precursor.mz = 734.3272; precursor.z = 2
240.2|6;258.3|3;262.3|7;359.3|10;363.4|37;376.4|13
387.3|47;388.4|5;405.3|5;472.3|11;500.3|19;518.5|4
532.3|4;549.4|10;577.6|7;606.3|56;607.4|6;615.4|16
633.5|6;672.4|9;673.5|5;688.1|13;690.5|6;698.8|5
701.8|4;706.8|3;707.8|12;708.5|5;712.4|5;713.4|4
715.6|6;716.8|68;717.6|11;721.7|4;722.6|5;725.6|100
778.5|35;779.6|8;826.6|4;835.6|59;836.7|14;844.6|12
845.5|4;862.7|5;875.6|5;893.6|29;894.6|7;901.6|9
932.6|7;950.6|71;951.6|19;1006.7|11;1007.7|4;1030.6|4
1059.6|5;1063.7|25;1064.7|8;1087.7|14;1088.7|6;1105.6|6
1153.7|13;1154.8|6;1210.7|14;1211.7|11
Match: EQFLDGD[Carbamidomethyl]GWTSR
Confidence: highly likely
PTMs: carbamidomethylation on D7
Explained intensity: 68%
Cleavages seen: 9 of 11
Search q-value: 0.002
Species: Homo sapiens
Order not shown by the fragments: E1-Q2, S11-R12
Fragment ions:
240.2: b2-18
258.3: b2
262.3: y2
363.4: y3
387.3: b3-18
405.3: b3
500.3: b4-18
518.5: b4
549.4: y4
606.3: y5 or y10^2
615.4: b5-18
633.5: b5
672.4: b6-18
690.5: b6
725.6: parent-18^2
778.5: y6
779.6: y6 iso1
835.6: y7
836.7: y7 iso1
844.6: b7-18
862.7: b7
901.6: b8-18
932.6: y8-18
950.6: y8
951.6: y8 iso1
1063.7: y9
1064.7: y9 iso1
1087.7: b9-18
1105.6: b9
1210.7: y10
1211.7: y10 iso1

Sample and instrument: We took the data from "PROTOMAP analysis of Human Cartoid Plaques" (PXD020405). Sampled organism(s): Homo sapiens. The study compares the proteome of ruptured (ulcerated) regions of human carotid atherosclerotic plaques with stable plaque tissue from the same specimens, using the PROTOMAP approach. 100 µg protein extract separated on 10% SDS-PAGE; each lane cut into 22 bands, in-gel trypsin digestion; label-free LC-MS/MS on LTQ or LTQ Orbitrap Velos. The sample was digested using trypsin. Tandem mass spectra were obtained by CID. The fragment scans are low resolution (about ±0.5 m/z).